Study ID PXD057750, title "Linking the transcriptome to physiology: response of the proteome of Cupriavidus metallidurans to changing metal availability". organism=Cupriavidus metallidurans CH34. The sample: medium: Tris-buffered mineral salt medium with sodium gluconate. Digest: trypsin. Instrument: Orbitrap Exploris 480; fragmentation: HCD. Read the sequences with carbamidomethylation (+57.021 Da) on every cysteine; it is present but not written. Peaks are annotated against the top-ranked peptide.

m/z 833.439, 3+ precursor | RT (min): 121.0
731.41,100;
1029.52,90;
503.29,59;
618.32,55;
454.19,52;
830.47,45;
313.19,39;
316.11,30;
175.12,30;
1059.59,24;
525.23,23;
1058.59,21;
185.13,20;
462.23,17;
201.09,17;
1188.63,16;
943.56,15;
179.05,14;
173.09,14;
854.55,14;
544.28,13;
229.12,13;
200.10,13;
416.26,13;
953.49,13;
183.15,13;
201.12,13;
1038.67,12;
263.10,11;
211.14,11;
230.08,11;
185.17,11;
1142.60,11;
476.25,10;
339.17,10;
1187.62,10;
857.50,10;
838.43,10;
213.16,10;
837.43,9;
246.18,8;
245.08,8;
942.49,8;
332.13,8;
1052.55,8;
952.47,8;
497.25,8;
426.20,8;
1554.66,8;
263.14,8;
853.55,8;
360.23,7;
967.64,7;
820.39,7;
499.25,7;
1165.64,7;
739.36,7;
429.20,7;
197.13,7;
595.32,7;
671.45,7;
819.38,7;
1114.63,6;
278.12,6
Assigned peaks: y2 246.18, y7 671.45, y9 857.50, y12 1114.63, b2 201.09, b3 316.11, b4 429.20, a2 173.09
Rank 1: AEDLAQALEADKEGTVAN(deam)AAAVLVK - 40%
Precursor neutral mass: 2497.295 Da